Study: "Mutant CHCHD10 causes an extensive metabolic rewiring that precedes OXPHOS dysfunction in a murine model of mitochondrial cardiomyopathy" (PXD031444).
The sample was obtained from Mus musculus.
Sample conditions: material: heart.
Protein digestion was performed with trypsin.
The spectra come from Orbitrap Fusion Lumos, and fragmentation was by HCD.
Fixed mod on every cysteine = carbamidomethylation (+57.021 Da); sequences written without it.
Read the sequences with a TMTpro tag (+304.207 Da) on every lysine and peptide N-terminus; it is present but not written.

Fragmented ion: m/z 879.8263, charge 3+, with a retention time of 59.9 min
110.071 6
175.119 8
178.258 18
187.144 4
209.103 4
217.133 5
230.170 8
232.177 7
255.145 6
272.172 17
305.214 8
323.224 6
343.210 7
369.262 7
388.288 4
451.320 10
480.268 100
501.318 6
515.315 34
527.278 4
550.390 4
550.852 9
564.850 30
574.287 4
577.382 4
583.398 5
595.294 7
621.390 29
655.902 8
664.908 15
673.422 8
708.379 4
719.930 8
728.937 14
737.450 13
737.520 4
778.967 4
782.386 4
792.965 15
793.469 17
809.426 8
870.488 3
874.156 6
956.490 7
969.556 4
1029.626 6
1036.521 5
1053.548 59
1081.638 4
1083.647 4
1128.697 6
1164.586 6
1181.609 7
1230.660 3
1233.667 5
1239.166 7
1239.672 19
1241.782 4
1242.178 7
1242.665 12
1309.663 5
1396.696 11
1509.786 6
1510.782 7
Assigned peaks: y1+ 175.119, y2+ 272.172, y3+ 343.210, y4+ 480.268, y5+ 595.294, y6+ 708.379, y7+ 809.426, y8+ 956.490, y9+ 1053.548, y9++ 527.278, y10+ 1181.609, y11+ 1309.663, y12+ 1396.696, y13+ 1509.786, b1+ 737.520, b1++ 369.262, b3+ 1029.626, b3++ 515.315, b4+ 1128.697, b4++ 564.850, b5+ 1241.782, b5++ 621.390, b6++ 664.908, b7++ 728.937, b8++ 792.965, y2-NH3+ 255.145, y9-NH3+ 1036.521, y10-NH3+ 1164.586, b6-H2O++ 655.902, b7-H2O++ 719.930, p-NH3+++ 874.156, internal HA 209.103, internal PFTLD 574.287, imm. H 110.071, tag ion 305.214, b8++ isotope 793.469, y13+ isotope 1510.782
Proposed peptide: KYEVLSQQPFTLDHAPR
Estimated confidence: confident, 99%
Calculated monoisotopic mass: 2636.4572 Da; Bonds covered: 15 of 16; Protein match: Titin (Ttn, A2ASS6)